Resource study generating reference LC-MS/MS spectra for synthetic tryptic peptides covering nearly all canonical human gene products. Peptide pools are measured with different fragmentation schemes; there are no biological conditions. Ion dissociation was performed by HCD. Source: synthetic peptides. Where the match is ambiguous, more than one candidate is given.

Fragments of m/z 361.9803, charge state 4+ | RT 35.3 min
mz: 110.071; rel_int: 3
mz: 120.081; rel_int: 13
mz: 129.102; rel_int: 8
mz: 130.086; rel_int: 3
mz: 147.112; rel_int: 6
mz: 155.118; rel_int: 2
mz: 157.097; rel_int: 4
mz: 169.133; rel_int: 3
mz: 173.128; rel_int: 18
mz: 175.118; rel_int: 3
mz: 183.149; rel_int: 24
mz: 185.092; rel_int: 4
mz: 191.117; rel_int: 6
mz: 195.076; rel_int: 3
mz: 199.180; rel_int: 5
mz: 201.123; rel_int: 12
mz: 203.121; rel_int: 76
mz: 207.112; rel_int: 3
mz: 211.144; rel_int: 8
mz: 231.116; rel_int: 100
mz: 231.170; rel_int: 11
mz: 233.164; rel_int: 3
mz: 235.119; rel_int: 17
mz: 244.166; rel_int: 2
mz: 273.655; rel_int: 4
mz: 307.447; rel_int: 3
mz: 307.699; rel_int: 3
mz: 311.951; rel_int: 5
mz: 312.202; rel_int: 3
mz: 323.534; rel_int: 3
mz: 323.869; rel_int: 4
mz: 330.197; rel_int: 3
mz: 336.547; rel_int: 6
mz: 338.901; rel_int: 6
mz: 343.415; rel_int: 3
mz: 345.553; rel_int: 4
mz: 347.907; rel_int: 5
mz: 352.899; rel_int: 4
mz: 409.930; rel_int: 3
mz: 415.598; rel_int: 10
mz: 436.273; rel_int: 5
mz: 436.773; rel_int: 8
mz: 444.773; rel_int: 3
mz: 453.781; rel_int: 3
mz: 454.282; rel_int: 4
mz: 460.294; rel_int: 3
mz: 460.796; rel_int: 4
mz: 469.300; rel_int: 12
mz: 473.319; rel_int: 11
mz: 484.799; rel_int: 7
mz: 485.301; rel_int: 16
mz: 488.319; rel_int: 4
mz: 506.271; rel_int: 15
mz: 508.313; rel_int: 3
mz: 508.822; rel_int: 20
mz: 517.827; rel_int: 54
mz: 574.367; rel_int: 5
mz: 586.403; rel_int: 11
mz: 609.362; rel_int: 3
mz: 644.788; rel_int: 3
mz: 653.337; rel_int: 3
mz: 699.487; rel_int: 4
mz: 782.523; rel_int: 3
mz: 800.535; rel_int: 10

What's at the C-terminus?
Lysine, symbol K.

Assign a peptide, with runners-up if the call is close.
{"LSPIPHTLLGIRK": "secure"}

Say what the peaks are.
H immonium (110.071), y1-H2O (129.102), y1-NH3 (130.086), y1 (147.112), a2 (173.128), b2 (201.123), y11^4+ (311.951), y11^4+ isotope (312.202), y9^3+ (345.553), y11^3+ (415.598), y8-H2O^2+ (460.294), y8^2+ (469.300), y4 (473.319), b5 (508.313), y9-H2O^2+ (508.822), y9^2+ (517.827), y10^2+ (574.367), y5 (586.403), y6 (699.487), y7-H2O (782.523), y7 (800.535)